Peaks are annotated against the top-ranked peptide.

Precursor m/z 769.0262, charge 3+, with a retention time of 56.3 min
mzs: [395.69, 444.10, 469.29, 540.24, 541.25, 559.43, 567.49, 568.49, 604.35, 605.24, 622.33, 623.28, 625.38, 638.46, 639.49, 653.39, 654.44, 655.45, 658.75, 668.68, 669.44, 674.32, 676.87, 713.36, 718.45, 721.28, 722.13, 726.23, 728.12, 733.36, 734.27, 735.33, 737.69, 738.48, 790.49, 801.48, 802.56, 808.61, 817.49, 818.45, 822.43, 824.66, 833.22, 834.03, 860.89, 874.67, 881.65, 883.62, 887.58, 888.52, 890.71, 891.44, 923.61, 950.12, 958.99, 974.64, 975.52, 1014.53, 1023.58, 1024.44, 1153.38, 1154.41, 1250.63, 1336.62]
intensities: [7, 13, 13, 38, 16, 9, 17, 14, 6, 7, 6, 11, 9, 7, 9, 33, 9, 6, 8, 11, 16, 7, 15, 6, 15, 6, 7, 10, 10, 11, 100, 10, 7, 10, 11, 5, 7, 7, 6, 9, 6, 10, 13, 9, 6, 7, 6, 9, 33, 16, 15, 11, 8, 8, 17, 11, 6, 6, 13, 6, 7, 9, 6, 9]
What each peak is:
ion	m/z
y7 2+	395.69
y4	469.29
y5	540.24
y5 isotope	541.25
b5-H2O	622.33
b5-NH3	623.28
y11 2+	625.38
y6	653.39
y6 isotope	654.44
y12 2+	668.68
y13 2+	718.45
y7	790.49
y15 2+	833.22
b15 2+	883.62
y8	887.58
y8 isotope	888.52
y17-H2O 2+	950.12
y17 2+	958.99
y9	974.64
y9 isotope	975.52
y18-H2O 2+	1014.53
y18 2+ or b18-H2O 2+	1023.58
y12	1336.62
Proposed peptide: QMEK(+8)DETVSDC(cam)SPHIANIGR(+10) [99%]
Modified residues: a heavy SILAC label on K4, carbamidomethylation on C11 and a heavy SILAC label on R20
Molecular formula: C80[13C]12H151N23[15N]6O35S2
Explained intensity: 41%
Bonds covered: 11 of 19
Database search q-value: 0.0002
Species: Homo sapiens
Neutral mass: 2304.057 Da

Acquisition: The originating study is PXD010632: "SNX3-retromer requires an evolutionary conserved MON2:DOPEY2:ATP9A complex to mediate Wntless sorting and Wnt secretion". Taxonomy: Homo sapiens. Experimental condition: strain: RPE-1; material: cell lysate; extract: GFP nanotrap immunoprecipitation; silac channels: GFP (light), GFP-SNX3 (medium), GFP-SNX12 (heavy). Digestion was done with trypsin. Spectra were acquired by CID fragmentation; the instrument was LTQ Orbitrap Velos. Low-resolution MS/MS; allow 0.5 m/z on fragment masses.